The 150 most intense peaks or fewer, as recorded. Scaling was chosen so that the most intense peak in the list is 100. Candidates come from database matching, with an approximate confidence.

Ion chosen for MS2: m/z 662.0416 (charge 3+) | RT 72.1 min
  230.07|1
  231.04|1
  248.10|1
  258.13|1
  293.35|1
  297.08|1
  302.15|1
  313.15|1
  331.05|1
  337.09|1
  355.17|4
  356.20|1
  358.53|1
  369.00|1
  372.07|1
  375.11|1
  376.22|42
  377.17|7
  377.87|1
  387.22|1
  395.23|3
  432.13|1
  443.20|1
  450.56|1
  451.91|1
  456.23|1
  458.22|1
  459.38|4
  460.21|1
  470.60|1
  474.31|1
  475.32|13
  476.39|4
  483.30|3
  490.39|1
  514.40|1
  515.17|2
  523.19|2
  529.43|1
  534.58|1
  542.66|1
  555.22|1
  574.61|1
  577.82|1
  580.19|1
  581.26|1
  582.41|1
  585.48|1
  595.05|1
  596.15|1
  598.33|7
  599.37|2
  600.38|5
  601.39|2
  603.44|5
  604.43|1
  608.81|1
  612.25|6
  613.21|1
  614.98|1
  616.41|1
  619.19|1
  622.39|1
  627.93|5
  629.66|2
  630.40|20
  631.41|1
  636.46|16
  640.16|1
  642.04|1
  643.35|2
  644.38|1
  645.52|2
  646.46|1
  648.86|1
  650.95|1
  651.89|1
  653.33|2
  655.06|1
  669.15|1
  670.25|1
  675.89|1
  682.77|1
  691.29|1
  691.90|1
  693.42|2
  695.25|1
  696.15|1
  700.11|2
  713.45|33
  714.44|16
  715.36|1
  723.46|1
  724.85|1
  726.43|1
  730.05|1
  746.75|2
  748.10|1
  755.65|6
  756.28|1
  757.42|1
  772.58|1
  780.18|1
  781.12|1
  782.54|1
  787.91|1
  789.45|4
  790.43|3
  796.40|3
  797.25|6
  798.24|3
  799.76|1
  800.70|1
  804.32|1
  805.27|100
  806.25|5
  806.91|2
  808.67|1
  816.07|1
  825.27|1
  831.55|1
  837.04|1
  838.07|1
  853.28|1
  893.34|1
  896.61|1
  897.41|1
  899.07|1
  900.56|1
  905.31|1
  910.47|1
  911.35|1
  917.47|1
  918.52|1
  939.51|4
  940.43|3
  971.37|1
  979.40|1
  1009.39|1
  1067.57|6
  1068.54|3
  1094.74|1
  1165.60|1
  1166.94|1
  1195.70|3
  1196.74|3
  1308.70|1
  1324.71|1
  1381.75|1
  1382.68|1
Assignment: (tmt)-QLELPEQQEGQVK(tmt)
Probability: 0.99
Alternatives: n/a
Mods: a TMT 6/10/11-plex tag on the N-terminus and a TMT 6/10/11-plex tag on K13; Explained intensity: 64%; Bond coverage: 8 of 12; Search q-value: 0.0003; Precursor neutral mass: 1983.103 Da; Residues whose order the peaks leave open: Q1-E3, P5-E6, E9-G10
Matched peaks:
805.27: b12^2
376.22: y1
713.45: b4
714.44: b4 M+1
636.46: y9^2
475.32: y2
377.17: y1 M+1
598.33: b8^2
1067.57: b7
603.44: y3
600.38: b3
939.51: b6
476.39: y2 M+1
459.38: y6^2
789.45: y5
1195.70: b8
940.43: b6 M+1
1196.74: b8 M+1
395.23: y5^2
1068.54: b7 M+1
523.19: y7^2
643.35: y4-17
601.39: b3 M+1
604.43: y3 M+1
644.38: y4-17 M+1

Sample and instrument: The sample was prepared from Homo sapiens. Digestion was done with trypsin. Mass spectrometer Orbitrap Fusion Lumos, fragmentation CID. Low-resolution MS/MS; allow 0.5 m/z on fragment masses.